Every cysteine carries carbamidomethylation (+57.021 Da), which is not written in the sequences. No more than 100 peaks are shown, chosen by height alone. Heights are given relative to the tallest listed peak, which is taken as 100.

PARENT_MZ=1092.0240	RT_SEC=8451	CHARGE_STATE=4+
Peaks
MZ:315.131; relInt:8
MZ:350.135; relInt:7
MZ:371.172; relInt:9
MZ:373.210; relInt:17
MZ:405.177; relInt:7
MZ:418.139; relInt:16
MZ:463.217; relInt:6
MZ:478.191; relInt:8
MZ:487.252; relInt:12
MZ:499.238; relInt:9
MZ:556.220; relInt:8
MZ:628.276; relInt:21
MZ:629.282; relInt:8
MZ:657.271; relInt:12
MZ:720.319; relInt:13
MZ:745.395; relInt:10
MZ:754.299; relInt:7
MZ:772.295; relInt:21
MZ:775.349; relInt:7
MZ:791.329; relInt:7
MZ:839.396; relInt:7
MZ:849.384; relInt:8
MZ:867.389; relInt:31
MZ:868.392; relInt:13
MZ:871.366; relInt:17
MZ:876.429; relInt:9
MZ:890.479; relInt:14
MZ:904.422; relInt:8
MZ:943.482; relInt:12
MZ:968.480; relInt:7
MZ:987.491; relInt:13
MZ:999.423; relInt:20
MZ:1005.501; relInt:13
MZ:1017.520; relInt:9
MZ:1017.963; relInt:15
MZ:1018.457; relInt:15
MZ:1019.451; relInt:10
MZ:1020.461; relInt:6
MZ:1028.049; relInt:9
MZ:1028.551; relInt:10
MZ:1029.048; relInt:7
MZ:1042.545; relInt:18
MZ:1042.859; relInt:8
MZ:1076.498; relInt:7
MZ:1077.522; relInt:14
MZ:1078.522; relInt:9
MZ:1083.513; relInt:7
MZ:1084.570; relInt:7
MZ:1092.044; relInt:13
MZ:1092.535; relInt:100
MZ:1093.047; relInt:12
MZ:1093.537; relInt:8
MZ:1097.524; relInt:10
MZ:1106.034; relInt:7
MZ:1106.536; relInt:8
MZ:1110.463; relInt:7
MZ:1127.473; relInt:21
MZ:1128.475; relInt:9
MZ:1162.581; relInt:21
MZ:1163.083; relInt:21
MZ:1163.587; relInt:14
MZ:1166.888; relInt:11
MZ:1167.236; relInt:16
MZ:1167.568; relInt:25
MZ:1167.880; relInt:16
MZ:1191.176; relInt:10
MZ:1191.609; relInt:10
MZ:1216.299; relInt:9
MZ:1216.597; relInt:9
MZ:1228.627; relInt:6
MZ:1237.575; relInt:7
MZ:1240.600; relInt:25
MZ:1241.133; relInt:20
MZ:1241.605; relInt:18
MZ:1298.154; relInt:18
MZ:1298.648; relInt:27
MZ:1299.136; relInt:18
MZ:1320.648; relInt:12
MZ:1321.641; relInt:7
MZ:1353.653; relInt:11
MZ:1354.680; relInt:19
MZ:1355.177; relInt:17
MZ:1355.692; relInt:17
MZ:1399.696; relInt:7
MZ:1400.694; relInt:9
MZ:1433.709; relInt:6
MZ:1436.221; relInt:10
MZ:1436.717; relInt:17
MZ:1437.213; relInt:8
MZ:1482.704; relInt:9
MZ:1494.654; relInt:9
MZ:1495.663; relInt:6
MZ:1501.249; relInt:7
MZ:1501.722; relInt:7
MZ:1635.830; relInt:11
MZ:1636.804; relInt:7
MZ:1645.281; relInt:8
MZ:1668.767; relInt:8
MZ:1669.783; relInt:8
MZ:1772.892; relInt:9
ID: LYGEQEFPICQEYLDGVIQFYHTTIESVDFQKNPEK, almost certain, 99%
Explained intensity: 43%
Cleavages seen: 20 of 35
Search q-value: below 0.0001
Protein match: Serpin B12 (SERPINB12, Q96P63)
Taxon: Homo sapiens
Peak identities:
internal GEQ	315.131
internal YGE	350.135
internal PIC	371.172
y3	373.210
internal QEF	405.177
internal CQE	418.139
b4	463.217
internal YGEQ	478.191
y4	487.252
internal PICQE	628.276
internal PICQE isotope	629.282
b6	720.319
a7	839.396
b7-H2O	849.384
b7	867.389
b7 isotope	868.392
y7	890.479
y16 2+	968.480
y8-H2O	987.491
y8	1005.501
b9	1077.522
b9 isotope	1078.522
y18-NH3 2+	1097.524
y18 2+	1106.034
y18 2+ isotope	1106.536
y19 2+	1162.581
y19 2+ isotope	1163.083
y19 2+ 2nd isotope	1163.587
y29 3+	1166.888
y10	1191.609
b10	1237.575
y22 2+	1298.154
y22 2+ isotope	1298.648
y11	1320.648
y11 isotope	1321.641
y23 2+	1354.680
y23 2+ isotope	1355.177
y12	1433.709
y24 2+	1436.221
y24 2+ isotope	1436.717
y24 2+ 2nd isotope	1437.213
b12	1494.654
b12 isotope	1495.663
y14	1635.830
y15	1772.892

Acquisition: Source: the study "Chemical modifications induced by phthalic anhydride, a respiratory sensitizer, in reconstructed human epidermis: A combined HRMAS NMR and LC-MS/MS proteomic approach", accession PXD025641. Source species: Homo sapiens. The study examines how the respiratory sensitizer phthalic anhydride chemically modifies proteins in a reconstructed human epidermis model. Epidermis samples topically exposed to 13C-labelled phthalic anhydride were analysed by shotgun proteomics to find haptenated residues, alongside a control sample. The protease used was trypsin. The measurements were made on Q Exactive HF.